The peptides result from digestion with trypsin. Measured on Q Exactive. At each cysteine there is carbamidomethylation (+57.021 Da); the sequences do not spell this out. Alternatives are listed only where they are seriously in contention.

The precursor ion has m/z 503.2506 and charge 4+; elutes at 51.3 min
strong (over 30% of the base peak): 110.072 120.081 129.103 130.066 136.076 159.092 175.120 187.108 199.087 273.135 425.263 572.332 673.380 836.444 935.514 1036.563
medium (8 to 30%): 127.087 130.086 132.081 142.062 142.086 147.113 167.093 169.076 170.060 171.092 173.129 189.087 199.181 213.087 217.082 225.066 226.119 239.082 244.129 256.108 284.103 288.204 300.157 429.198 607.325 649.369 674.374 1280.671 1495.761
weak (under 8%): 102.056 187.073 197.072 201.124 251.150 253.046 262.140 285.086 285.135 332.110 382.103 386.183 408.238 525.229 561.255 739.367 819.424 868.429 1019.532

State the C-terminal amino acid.
R, that is, arginine.

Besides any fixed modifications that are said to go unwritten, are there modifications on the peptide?
Modifications to report: none.

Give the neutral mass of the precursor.
In daltons, 2008.973, from (m/z − 1.00728) × 4.

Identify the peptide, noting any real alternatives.
NWDVSEDKTVYTFHLR 99%

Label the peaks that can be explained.
175.120  y1
288.204  y2
425.263  y3
572.332  y4
673.380  y5
836.444  y6
935.514  y7
1036.563  y8
1495.761  y12
408.238  y3-NH3
819.424  y6-NH3
1019.532  y8-NH3
284.103  b2-NH3
273.135  a2
173.129  TV-CO internal
187.108  VS internal
189.087  SE-CO internal
201.124  TV internal
217.082  SE internal
244.129  DK internal
251.150  HL internal
285.135  FH internal
332.110  SED internal
386.183  TFH internal
102.056  imm(E)
110.072  imm(H)
120.081  imm(F)
136.076  imm(Y)
159.092  imm(W)

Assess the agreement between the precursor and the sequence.
The m/z should be 503.2483 in theory, so the error is +4.5 ppm.